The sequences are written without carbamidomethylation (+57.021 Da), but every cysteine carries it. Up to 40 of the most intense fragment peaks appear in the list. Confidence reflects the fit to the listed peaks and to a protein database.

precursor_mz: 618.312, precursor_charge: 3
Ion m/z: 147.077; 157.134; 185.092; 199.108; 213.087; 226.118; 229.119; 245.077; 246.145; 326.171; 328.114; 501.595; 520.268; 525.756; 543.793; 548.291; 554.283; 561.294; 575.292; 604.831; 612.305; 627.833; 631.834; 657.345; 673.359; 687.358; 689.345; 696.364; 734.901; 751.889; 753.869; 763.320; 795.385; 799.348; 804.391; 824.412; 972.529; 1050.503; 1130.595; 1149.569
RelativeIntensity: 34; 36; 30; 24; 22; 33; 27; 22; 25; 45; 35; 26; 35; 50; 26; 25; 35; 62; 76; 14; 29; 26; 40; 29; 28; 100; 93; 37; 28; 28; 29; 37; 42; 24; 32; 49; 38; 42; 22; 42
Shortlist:
  GTKRYM[Oxidation]APEVLDETIN [0.90]
Mods: oxidation on M6
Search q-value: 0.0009
From protein: Activin receptor type-1B (Acvr1b, Q61271)
Position in protein: 376-391
Species: Mus musculus
Observed mass: 1851.914 Da
Stretches of unproven order: G1-A7, P8-E9, I15-N16
Peak annotations:
m/z 246.145: y2
m/z 824.412: b7
m/z 1050.503: b9
m/z 525.756: b9^2+
m/z 1149.569: b10
m/z 575.292: b10^2+
m/z 631.834: b11^2+
m/z 689.345: b12^2+
m/z 753.869: b13^2+
m/z 804.391: b14^2+
m/z 229.119: y2-NH3
m/z 795.385: b14-H2O^2+
m/z 612.305: precursor-H2O^3+
m/z 326.171: int PEV
m/z 554.283: int PEVLD

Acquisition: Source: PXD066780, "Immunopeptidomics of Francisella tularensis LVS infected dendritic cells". The study identifies MHC class II peptides from Francisella tularensis presented by mouse bone marrow-derived dendritic cells infected with the LVS strain or its dsbA deletion mutant, with lipopolysaccharide-stimulated uninfected cells as controls. It also compares the proteomes of in vitro cultured LVS and LVS dsbA mutant bacteria by label-free quantitation. Data were acquired on peptides that had not been treated with a protease. The peptides were measured on Q Exactive.